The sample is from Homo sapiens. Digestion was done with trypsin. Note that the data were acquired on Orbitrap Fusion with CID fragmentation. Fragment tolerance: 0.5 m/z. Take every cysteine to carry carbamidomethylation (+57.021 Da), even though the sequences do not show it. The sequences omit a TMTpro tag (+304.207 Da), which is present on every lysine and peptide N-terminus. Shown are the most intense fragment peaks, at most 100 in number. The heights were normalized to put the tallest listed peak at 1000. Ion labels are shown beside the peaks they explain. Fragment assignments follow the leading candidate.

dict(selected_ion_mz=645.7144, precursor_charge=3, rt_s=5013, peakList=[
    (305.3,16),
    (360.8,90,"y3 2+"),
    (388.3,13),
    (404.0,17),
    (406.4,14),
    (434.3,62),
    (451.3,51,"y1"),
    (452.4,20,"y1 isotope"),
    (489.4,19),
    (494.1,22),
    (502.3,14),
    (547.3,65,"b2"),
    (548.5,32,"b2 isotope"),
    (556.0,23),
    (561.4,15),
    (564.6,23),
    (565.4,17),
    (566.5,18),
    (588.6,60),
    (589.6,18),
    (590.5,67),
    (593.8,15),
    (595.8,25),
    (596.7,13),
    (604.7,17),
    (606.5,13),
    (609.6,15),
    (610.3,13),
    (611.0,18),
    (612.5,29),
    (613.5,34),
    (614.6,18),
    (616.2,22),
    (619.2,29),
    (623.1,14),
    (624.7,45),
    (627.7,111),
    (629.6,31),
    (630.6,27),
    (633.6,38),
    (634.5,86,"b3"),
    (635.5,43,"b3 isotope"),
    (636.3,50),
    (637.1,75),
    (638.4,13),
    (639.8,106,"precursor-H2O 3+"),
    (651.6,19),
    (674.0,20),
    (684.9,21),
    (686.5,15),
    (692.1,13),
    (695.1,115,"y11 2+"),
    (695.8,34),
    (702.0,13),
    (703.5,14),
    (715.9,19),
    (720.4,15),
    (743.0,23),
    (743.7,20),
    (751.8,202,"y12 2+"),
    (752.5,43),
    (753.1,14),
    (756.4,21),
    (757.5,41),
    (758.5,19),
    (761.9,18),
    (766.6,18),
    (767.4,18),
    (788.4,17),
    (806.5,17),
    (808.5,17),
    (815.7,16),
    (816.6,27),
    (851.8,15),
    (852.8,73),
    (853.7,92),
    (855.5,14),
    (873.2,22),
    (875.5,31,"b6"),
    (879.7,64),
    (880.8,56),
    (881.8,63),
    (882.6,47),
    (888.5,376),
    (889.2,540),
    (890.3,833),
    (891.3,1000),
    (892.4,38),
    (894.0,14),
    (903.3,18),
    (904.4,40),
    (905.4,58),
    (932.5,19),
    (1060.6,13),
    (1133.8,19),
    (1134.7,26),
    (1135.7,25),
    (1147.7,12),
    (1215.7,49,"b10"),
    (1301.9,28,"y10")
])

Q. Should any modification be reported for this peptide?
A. No, none to report.

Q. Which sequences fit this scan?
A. EISPGSGPGEIRK, 95%

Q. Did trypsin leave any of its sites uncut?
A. Number missed: 1, directly after R12.

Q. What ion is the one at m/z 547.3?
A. The m/z 547.3 peak is b2, meaning the first 2 residues (EI), charge 1+.

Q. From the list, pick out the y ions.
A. y1, y3, y10, y11 and y12.